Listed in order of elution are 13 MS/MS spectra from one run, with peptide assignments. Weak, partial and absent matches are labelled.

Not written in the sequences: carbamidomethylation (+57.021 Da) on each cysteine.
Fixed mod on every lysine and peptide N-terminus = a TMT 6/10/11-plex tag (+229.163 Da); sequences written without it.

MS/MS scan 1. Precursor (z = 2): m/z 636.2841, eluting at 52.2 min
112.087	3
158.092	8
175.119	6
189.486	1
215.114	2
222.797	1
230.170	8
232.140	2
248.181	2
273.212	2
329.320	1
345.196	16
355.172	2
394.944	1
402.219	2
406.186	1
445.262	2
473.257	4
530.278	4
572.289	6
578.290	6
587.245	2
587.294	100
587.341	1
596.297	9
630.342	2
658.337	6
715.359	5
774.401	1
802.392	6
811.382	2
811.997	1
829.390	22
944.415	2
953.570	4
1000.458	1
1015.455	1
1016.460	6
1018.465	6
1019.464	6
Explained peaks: imm. R-NH3 = 112.087 | y(1)-NH3 = 158.092 | y(1) = 175.119 | y(2)-NH3 = 215.114 | intact tag = 230.170 | y(2) = 232.140 | b(1) = 345.196 | b(2) = 402.219 | a(3) = 445.262 | b(3) = 473.257 | b(4) = 530.278 | b(5) = 587.294 | a(6) = 630.342 | b(6) = 658.337 | b(7) = 715.359 | b(8) = 802.392 | y(11)-H3PO4 = 829.390
Suggested sequence: DGAGGAGSAS[+79.9663]GR
ID confidence: 0.90
Runners-up: DGAGGAGS[+79.9663]ASGR, probability 0.10
Cleavages seen: 10 of 11

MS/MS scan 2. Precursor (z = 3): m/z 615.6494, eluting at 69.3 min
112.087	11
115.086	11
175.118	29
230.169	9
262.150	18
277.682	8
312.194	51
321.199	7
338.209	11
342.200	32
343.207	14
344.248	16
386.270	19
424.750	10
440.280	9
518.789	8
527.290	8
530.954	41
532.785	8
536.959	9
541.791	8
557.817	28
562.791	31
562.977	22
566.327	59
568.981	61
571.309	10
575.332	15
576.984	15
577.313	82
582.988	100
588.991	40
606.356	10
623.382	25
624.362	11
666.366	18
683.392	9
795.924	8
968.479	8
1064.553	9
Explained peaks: imm. R-NH3 = 112.087 | y(1) = 175.118 | intact tag = 230.169 | b(3)++ = 277.682 | b(4)-H3PO4++ = 312.194 | y(6)++ = 342.200 | y(3) = 343.207 | b(1) = 386.270 | b(6)-H3PO4++ = 424.750 | b(2)-NH3 = 440.280 | b(8)-H3PO4++ = 532.785 | y(10)++ = 562.791 | precursor-H3PO4+++ = 582.988 | b(4)-H3PO4 = 623.382 | y(6)-NH3 = 666.366 | y(6) = 683.392
Suggested sequence: RAPS[+79.9663]PQSEPSRPAR
ID confidence: 0.98
Runners-up: none in contention
Cleavages seen: 6 of 13

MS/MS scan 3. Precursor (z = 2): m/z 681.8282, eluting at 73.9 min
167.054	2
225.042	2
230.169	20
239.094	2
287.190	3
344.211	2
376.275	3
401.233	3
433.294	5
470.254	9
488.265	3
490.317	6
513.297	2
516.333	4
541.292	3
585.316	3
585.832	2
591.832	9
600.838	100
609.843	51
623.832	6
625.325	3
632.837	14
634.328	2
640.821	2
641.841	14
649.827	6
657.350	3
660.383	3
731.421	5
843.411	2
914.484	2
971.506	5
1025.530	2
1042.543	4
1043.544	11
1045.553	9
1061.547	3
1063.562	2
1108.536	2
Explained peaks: intact tag = 230.169 | b(1) = 287.190 | b(2) = 344.211 | y(1) = 376.275 | b(3) = 401.233 | y(2) = 433.294 | b(4)-H2O = 470.254 | b(4) = 488.265 | y(3)-CH4SO = 516.333 | b(5)-H2O = 541.292 | precursor-H3PO4++ = 632.837 | precursor-CH4SO++ = 649.827
Suggested sequence: GGGSAGS[+79.9663]M[+15.9949]GK
ID confidence: 0.65
Runners-up: GGGS[+79.9663]AGSM[+15.9949]GK, probability 0.20

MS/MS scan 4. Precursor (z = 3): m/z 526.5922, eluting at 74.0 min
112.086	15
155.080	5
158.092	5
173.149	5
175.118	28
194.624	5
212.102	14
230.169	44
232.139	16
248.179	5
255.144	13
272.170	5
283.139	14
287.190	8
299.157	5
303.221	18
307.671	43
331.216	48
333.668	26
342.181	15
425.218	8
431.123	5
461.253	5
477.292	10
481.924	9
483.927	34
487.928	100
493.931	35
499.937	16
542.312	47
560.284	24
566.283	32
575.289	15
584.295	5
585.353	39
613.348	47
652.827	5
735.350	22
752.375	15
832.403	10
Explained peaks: imm. R-NH3 = 112.086 | int(PG) = 155.080 | y(1)-NH3 = 158.092 | y(1) = 175.118 | y(3)++ = 194.624 | int(PGG) = 212.102 | intact tag = 230.169 | y(2) = 232.139 | int(PGGA) = 283.139 | y(5)-NH3++ = 299.157 | a(1) = 303.221 | y(5)++ = 307.671 | b(1) = 331.216 | y(6)-H3PO4++ = 342.181 | precursor-H3PO4+++ = 493.931 | b(4) = 542.312 | y(12)-H3PO4++ = 575.289 | a(5) = 585.353 | b(5) = 613.348
Suggested sequence: TPGGAPSS[+79.9663]PERGR
ID confidence: 0.95
Runners-up: none in contention
Cleavages seen: 7 of 12

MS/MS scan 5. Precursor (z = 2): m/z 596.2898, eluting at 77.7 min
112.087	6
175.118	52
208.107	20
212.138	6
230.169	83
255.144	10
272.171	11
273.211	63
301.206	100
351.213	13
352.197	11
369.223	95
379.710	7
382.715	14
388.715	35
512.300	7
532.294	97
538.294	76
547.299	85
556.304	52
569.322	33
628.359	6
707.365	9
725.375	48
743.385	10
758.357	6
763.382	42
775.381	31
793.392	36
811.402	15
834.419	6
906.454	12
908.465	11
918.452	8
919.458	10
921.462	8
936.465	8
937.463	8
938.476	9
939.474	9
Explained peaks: imm. R-NH3 = 112.087 | y(1) = 175.118 | intact tag = 230.169 | y(2)-NH3 = 255.144 | y(2) = 272.171 | a(1) = 273.211 | b(1) = 301.206 | y(3)-H2O = 351.213 | y(3)-NH3 = 352.197 | y(3) = 369.223 | b(4) = 512.300 | precursor-H3PO4++ = 547.299 | b(5) = 569.322 | b(7)-H3PO4 = 725.375 | y(9)-H3PO4 = 793.392
Suggested sequence: APGGGSS[+79.9663]PPR
ID confidence: 0.90
Runners-up: APGGGS[+79.9663]SPPR, probability 0.10
Cleavages seen: 6 of 9

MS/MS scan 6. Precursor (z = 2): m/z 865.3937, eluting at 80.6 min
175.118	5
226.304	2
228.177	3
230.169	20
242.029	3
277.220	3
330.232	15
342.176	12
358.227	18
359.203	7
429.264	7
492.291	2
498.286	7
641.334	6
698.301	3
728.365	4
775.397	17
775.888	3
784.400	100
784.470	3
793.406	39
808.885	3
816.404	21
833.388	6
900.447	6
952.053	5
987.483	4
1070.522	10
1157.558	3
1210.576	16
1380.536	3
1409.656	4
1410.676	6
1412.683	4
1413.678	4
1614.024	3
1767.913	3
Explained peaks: y(1) = 175.118 | intact tag = 230.169 | a(1) = 330.232 | y(3)-NH3 = 342.176 | b(1) = 358.227 | y(3) = 359.203 | b(2) = 429.264 | b(3)-H3PO4 = 498.286 | y(7) = 641.334 | y(8) = 728.365 | precursor-H3PO4++ = 816.404 | precursor-CH4SO++ = 833.388 | y(10) = 900.447 | y(11) = 987.483 | y(12)-CH4SO = 1070.522
Suggested sequence: QAS[+79.9663]M[+15.9949]SATSGPGAPSR
ID confidence: 0.98
Runners-up: none in contention
Cleavages seen: 8 of 14

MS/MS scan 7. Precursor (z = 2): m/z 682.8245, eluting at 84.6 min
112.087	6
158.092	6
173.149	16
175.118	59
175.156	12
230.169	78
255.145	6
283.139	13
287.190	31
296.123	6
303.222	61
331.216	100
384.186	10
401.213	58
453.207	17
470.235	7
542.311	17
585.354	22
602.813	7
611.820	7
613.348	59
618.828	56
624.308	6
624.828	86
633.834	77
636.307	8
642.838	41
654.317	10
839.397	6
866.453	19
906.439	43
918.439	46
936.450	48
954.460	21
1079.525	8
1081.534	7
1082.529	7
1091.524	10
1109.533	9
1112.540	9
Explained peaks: imm. R-NH3 = 112.087 | y(1)-NH3 = 158.092 | y(1) = 175.118 | intact tag = 230.169 | int(PGGA) = 283.139 | a(1) = 303.222 | b(1) = 331.216 | y(3)-NH3 = 384.186 | y(3) = 401.213 | y(4)-H3PO4 = 470.235 | b(4) = 542.311 | a(5) = 585.354 | b(5) = 613.348 | precursor-H3PO4++ = 633.834 | y(6)-H3PO4 = 654.317 | y(9)-H3PO4 = 839.397 | b(8)-H3PO4 = 866.453 | y(10)-H3PO4 = 936.450
Suggested sequence: TPGGAPSS[+79.9663]PER
ID confidence: 0.95
Runners-up: none in contention
Cleavages seen: 5 of 10

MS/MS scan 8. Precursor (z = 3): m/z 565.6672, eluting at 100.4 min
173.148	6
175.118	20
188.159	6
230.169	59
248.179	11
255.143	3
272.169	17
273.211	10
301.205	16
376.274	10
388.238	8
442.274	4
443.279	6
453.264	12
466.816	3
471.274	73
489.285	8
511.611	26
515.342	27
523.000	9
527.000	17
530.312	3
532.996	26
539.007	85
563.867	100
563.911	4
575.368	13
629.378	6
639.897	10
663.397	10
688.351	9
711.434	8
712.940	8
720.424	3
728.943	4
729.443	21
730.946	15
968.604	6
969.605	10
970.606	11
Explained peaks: intact tag = 230.169 | a(1) = 273.211 | b(1) = 301.205 | y(1) = 376.274 | b(2) = 388.238 | y(5)++ = 466.816 | b(3)-H3PO4 = 471.274 | y(6)++ = 515.342 | y(7)++ = 563.867 | y(4) = 575.368
Suggested sequence: AST[+79.9663]PPKGAAK
ID confidence: 0.98
Runners-up: none in contention
Cleavages seen: 7 of 9

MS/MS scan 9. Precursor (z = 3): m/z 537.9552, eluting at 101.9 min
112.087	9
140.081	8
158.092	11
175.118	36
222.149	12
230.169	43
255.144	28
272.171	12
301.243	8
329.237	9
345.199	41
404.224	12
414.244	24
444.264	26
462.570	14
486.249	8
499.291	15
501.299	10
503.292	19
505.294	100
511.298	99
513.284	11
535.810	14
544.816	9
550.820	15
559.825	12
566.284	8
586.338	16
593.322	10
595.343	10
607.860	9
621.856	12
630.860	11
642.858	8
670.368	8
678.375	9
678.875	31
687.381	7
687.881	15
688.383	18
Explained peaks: imm. R-NH3 = 112.087 | y(1)-NH3 = 158.092 | y(1) = 175.118 | intact tag = 230.169 | y(2)-NH3 = 255.144 | y(2) = 272.171 | a(1) = 301.243 | b(1) = 329.237 | y(4) = 414.244 | b(2) = 444.264 | y(7)++ = 501.299 | precursor-H3PO4+++ = 505.294 | b(3)-H3PO4 = 513.284 | y(8)-H3PO4++ = 535.810 | b(6)-H3PO4++ = 550.820 | b(7)-H3PO4++ = 586.338 | y(9)-H3PO4++ = 593.322 | b(8)-H3PO4++ = 621.856
Suggested sequence: VDS[+79.9663]TKEAAPR
ID confidence: 0.98
Runners-up: none in contention
Cleavages seen: 6 of 9

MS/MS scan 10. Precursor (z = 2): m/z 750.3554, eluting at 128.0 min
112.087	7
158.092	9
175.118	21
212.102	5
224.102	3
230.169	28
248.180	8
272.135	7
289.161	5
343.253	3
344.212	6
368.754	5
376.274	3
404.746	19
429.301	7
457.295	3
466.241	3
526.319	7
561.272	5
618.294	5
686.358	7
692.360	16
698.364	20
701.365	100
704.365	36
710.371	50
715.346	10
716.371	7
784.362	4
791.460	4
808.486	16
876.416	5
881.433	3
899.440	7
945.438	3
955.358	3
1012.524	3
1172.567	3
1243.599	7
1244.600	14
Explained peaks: imm. R-NH3 = 112.087 | y(1)-NH3 = 158.092 | y(1) = 175.118 | intact tag = 230.169 | y(2)-NH3 = 272.135 | y(2) = 289.161 | b(2) = 344.212 | a(3) = 429.301 | b(3) = 457.295 | b(4)-H3PO4 = 526.319 | y(7)-H2O = 686.358 | b(6)-H3PO4 = 698.364 | precursor-H3PO4++ = 701.365 | y(7) = 704.365 | y(9) = 876.416 | b(9)-H3PO4 = 899.440 | y(10)-H3PO4 = 945.438 | b(10)-H3PO4 = 1012.524
Suggested sequence: GGLS[+79.9663]GDGGSLTNR
ID confidence: 0.99
Runners-up: none in contention
Cleavages seen: 6 of 12

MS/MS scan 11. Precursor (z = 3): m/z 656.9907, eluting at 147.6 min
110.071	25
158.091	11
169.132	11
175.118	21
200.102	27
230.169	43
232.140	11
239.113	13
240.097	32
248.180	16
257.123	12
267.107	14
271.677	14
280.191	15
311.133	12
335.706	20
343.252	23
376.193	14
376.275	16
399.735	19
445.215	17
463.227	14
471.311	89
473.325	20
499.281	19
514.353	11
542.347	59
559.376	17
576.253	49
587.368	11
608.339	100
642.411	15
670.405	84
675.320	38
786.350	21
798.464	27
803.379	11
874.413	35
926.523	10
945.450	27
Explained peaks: y(1)-NH3 = 158.091 | y(1) = 175.118 | int(QA) = 200.102 | intact tag = 230.169 | y(2) = 232.140 | int(QQ) = 257.123 | b(1) = 343.252 | y(4) = 376.193 | y(5)-H3PO4 = 445.215 | b(2) = 471.311 | a(3) = 514.353 | b(3) = 542.347 | y(6)-H3PO4 = 576.253 | a(4) = 642.411 | b(4) = 670.405 | y(7)-H3PO4 = 675.320 | b(5) = 798.464 | y(8)-H3PO4 = 803.379 | y(9)-H3PO4 = 874.413 | b(6) = 926.523 | y(10)-H3PO4 = 945.450
Suggested sequence: LQAQQQAAQVMS[+79.9663]GSGR
ID confidence: 0.95
Runners-up: none in contention
Cleavages seen: 9 of 15

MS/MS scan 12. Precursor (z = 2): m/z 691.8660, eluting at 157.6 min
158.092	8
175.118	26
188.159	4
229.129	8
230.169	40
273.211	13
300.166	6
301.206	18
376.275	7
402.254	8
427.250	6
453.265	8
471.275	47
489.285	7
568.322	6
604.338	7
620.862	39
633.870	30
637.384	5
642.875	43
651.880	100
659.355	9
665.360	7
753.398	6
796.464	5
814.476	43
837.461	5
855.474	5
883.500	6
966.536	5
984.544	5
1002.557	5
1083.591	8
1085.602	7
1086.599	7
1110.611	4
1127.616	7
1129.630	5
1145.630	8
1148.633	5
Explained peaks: y(1)-NH3 = 158.092 | y(1) = 175.118 | y(2)-NH3 = 229.129 | intact tag = 230.169 | a(1) = 273.211 | y(3)-NH3 = 300.166 | b(1) = 301.206 | b(2) = 402.254 | b(3)-H3PO4 = 471.275 | b(4)-H3PO4 = 568.322 | y(6) = 604.338 | precursor-H3PO4++ = 642.875 | y(8)-H2O = 796.464 | y(8) = 814.476 | b(7)-H3PO4 = 855.474 | y(9)-H3PO4 = 883.500 | y(10)-H3PO4 = 984.544
Suggested sequence: ATS[+79.9663]PISSLAAR
ID confidence: 0.98
Runners-up: none in contention
Cleavages seen: 5 of 10

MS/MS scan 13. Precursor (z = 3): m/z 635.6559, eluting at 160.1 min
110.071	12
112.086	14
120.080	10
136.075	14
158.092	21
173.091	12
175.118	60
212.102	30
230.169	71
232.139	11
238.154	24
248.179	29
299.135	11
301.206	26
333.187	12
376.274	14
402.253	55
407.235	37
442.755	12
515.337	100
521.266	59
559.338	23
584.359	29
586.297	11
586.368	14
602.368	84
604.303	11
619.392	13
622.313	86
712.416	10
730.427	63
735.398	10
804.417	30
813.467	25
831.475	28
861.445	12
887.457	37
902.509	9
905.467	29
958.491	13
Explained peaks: imm. R-NH3 = 112.086 | y(1)-NH3 = 158.092 | int(TA) = 173.091 | y(1) = 175.118 | intact tag = 230.169 | y(2) = 232.139 | b(1) = 301.206 | y(3) = 333.187 | b(2) = 402.253 | b(3) = 515.337 | y(5) = 521.266 | b(4)-H2O = 584.359 | b(4) = 602.368 | y(6)-H2O = 604.303 | y(6) = 622.313 | b(5)-H2O = 712.416 | b(5) = 730.427 | y(7) = 735.398 | y(8)-H3PO4 = 804.417 | b(6)-H2O = 813.467 | b(6) = 831.475 | b(7) = 902.509 | y(9)-H3PO4 = 905.467
Suggested sequence: ATLSQTATS[+79.9663]LTSTTGR
ID confidence: 0.95
Runners-up: ATLSQTAT[+79.9663]SLTSTTGR, probability 0.05
Cleavages seen: 13 of 15

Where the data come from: Source organism: Chlamydomonas reinhardtii. Conditions of this sample: method: TMT 6-plex, Q Exactive Plus. The protease here was trypsin. Ions fragmented via HCD.